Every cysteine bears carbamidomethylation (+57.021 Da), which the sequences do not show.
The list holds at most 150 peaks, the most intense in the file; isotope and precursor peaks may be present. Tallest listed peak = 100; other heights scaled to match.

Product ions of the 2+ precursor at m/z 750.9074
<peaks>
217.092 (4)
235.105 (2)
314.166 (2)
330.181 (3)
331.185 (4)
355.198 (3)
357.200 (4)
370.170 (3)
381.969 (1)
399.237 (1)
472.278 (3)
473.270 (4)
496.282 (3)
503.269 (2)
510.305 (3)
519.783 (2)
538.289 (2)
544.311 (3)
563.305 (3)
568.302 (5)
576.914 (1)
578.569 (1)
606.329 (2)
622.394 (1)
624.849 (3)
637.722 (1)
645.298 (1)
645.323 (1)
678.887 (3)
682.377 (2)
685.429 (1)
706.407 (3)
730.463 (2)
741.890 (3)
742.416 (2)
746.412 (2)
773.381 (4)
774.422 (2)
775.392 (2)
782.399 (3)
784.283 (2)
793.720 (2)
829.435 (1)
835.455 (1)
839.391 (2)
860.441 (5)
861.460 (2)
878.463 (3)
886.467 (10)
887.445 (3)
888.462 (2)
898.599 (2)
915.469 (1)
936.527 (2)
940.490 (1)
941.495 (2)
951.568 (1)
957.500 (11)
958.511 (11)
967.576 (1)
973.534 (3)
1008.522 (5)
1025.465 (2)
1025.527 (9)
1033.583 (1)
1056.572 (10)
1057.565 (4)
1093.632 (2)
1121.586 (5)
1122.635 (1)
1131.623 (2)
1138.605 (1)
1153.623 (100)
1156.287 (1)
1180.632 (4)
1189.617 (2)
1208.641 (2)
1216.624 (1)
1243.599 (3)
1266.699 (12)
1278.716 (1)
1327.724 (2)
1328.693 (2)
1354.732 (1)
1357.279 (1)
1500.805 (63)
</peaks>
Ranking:
* FSIPVALQLESFK plus a sodium ion in place of a proton (+21.982 Da), site not determined: 0.90
Protein: Serine (or cysteine) peptidase inhibitor, clade A (alpha-1 antiproteinase, antitrypsin), member 16 (Serpina16, D3Z660)
Residues: 307-319
Taxon: Mus musculus
Peak identities: 235.105 is b2 | 330.181 is b3-H2O | 519.783 is y9-H2O^2 | 544.311 is b5 | 568.302 is y10-H2O^2 | 622.394 is PVALQL internal | 624.849 is y11-H2O^2 | 645.323 is y5 | 773.381 is y6 | 886.467 is y7 | 951.568 is b9-H2O | 957.500 is y8 | 958.511 is y8+i | 1056.572 is y9 | 1153.623 is y10 | 1189.617 is b11-H2O | 1266.699 is y11 | 1500.805 is precursor

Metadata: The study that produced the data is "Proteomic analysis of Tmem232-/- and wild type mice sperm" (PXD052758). The sample was sourced from Mus musculus. Sample details: material: sperm from caudal epididymis; time: 8 weeks old; multiplexed genotypes: Tmem232 knockout and wild type. Digest: trypsin. Instrument used: timsTOF Pro. Fragment m/z values are singly charged equivalents where a charge could be assigned, and as recorded otherwise.